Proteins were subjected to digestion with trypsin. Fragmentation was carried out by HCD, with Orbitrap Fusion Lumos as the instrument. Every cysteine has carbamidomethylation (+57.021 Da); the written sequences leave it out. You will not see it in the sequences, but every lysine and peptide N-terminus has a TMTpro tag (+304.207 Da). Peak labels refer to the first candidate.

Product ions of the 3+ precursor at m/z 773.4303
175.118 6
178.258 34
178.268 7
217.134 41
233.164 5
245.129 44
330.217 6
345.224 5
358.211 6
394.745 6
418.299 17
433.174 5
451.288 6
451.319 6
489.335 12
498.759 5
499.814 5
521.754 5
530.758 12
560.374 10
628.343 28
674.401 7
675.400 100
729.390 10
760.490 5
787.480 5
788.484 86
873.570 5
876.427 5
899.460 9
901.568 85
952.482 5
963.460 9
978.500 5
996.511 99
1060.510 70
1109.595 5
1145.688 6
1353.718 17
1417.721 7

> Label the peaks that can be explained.
- y1, 175.118
- y3, 345.224
- y6, 628.343
- y7, 729.390
- y8, 876.427
- y9, 963.460
- y10, 1060.510
- y10^2, 530.758
- y13, 1417.721
- b1, 418.299
- b2, 489.335
- b3, 560.374
- b4, 675.400
- b5, 788.484
- b6, 901.568
- b8, 1145.688
- y9-CH4SO, 899.460
- y10-CH4SO, 996.511
- y10-CH4SO^2, 498.759
- y10-H2O^2, 521.754
- y11-CH4SO, 1109.595
- y13-CH4SO, 1353.718
- a5, 760.490
- a6, 873.570
- internal-PF-CO, 217.134
- internal-PF, 245.129
- internal-LPF, 358.211
- internal-PSM[Oxidation]T, 433.174

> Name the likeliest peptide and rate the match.
  LAADLLPFIPSM[Oxidation]TPGEVAR (firm, 99%)

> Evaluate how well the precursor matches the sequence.
Using the theoretical m/z of 773.4298, one obtains an error of +0.6 ppm.

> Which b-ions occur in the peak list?
b1, b2, b3, b4, b5, b6 and b8.

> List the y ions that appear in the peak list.
y1, y3, y6, y7, y8, y9, y10 and y13.

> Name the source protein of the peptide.
FAST kinase domain-containing protein 4 (Tbrg4, Q91YM4), residues 314 to 332.